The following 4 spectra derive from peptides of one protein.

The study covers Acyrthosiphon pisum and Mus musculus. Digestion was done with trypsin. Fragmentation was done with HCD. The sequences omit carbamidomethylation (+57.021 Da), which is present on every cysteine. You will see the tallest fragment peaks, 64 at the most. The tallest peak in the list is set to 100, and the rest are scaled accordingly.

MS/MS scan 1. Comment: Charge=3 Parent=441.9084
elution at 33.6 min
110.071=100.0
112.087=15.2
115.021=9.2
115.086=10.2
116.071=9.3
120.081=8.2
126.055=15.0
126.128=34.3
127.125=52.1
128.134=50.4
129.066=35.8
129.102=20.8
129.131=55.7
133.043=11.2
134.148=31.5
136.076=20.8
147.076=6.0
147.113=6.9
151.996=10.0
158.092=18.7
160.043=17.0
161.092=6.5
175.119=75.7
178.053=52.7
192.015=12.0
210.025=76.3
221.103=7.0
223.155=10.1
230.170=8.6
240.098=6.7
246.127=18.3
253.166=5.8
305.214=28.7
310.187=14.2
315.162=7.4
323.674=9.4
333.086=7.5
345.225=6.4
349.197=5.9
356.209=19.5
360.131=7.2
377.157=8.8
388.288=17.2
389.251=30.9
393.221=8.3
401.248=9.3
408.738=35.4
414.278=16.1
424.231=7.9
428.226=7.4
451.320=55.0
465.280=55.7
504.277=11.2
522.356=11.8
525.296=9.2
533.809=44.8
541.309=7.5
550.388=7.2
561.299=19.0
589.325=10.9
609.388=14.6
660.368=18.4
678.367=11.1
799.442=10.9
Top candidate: EQHIRVGDTLR [99%]
Fragment assignments: 110.071 H immonium; 112.087 R-NH3 immonium; 158.092 y1-NH3; 175.119 y1; 240.098 b2-H2O; 323.674 b5-H2O 2+; 356.209 y9 3+; 377.157 b3-H2O; 389.251 y3; 408.738 y7 2+; 428.226 int(RVGD); 465.280 y8 2+; 504.277 y4; 525.296 y9-NH3 2+; 533.809 y9 2+; 561.299 y5; 589.325 y10-NH3 2+; 660.368 y6; 799.442 y7-NH3

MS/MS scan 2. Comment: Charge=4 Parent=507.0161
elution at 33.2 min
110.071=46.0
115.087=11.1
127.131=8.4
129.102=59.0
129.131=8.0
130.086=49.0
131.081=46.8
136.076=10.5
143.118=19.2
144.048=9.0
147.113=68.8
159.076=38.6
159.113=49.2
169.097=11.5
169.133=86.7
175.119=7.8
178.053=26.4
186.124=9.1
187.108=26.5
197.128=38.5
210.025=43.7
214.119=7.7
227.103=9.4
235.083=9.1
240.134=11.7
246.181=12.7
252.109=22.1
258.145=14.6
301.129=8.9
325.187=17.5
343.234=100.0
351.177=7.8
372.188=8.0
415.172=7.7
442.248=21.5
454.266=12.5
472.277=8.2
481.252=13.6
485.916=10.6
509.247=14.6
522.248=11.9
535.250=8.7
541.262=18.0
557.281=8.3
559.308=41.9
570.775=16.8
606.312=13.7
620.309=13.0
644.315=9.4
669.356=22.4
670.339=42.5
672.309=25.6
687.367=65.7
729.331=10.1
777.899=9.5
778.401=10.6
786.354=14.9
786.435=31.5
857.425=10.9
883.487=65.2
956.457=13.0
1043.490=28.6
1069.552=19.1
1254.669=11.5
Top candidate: VSAVNHYGKGEPVQSEPVK [99%]
Fragment assignments: 110.071 H immonium; 129.102 y1-H2O; 130.086 y1-NH3; 131.081 int(SA-CO); 136.076 Y immonium; 147.113 y1; 159.076 int(SA); 159.113 a2; 169.097 b2-H2O; 169.133 int(PV-CO); 186.124 int(GK); 187.108 b2; 197.128 int(PV); 214.119 int(VN); 227.103 int(EP); 240.134 b3-H2O; 246.181 y2; 252.109 int(NH); 258.145 b3; 301.129 int(HY); 325.187 int(PVQ); 343.234 y3; 351.177 int(VNH); 372.188 int(SAVN); 415.172 int(NHY); 442.248 y8 2+; 454.266 y4-H2O; 472.277 y4; 541.262 int(PVQSE); 559.308 y5; 620.309 b12 2+; 669.356 y6-H2O; 670.339 y6-NH3; 687.367 y6; 777.899 y14 2+; 778.401 y14 2+ iso1; 786.435 y7; 883.487 y8; 1069.552 y10; 1254.669 y12

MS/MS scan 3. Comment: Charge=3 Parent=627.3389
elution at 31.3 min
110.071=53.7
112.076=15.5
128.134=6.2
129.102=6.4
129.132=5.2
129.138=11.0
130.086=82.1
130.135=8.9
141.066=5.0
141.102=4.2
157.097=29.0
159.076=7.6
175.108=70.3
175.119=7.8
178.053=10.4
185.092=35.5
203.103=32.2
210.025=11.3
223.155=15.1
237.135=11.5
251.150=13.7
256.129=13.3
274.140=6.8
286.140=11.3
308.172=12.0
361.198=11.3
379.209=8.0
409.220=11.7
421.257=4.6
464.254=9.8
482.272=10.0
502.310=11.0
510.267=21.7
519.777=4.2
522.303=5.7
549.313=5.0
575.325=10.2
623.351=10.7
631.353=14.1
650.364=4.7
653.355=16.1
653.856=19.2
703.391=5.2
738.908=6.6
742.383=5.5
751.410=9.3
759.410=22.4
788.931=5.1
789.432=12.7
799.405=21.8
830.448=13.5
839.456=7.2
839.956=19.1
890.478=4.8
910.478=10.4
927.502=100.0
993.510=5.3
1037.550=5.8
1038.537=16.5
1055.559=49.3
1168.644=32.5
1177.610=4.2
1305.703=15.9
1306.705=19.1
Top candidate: TTTTAVHIQPAQEQARK [99%]
Fragment assignments: 110.071 H immonium; 129.102 y1-H2O; 130.086 y1-NH3; 175.108 a2; 185.092 b2-H2O; 203.103 b2; 223.155 int(HI-CO); 237.135 int(VH); 251.150 int(HI); 256.129 int(TTA-H2O); 274.140 int(TTA); 286.140 b3-H2O; 308.172 int(AVH); 379.209 int(HIQ); 409.220 int(TAVH); 421.257 int(AVHI); 464.254 y8 2+; 502.310 y4; 631.353 y5; 653.355 y11 2+; 653.856 y11 2+ iso1; 742.383 y6-NH3; 759.410 y6; 788.931 y14 2+; 830.448 y7; 839.456 y15 2+; 910.478 y8-NH3; 927.502 y8; 1037.550 y9-H2O; 1038.537 y9-NH3; 1055.559 y9; 1168.644 y10; 1305.703 y11; 1306.705 y11 iso1

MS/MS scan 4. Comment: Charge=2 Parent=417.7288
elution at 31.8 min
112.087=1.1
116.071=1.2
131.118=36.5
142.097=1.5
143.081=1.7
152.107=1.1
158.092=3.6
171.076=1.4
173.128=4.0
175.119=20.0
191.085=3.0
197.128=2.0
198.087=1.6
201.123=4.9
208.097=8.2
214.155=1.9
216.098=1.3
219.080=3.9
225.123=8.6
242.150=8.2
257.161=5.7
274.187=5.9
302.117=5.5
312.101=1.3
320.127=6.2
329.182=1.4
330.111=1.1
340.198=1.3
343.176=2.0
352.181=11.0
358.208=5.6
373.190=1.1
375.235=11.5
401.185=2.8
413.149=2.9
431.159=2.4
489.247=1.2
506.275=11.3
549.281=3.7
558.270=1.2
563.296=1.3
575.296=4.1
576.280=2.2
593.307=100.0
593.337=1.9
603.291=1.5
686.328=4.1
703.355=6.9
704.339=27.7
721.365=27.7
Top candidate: LQSMTVR [99%]
Fragment assignments: 112.087 R-NH3 immonium; 158.092 y1-NH3; 173.128 int(TV-CO); 175.119 y1; 191.085 int(SM-CO); 198.087 int(QS-H2O); 201.123 int(TV); 214.155 a2; 216.098 int(QS); 219.080 int(SM); 225.123 b2-NH3; 242.150 b2; 257.161 y2-NH3; 274.187 y2; 302.117 int(SMT-H2O); 320.127 int(SMT); 329.182 b3; 352.181 y6-H2O 2+; 358.208 y3-NH3; 375.235 y3; 489.247 y4-NH3; 506.275 y4; 575.296 y5-H2O; 576.280 y5-NH3; 593.307 y5; 703.355 y6-H2O; 704.339 y6-NH3; 721.365 y6

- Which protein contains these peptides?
  Titin (Ttn, A2ASS6, Mus musculus).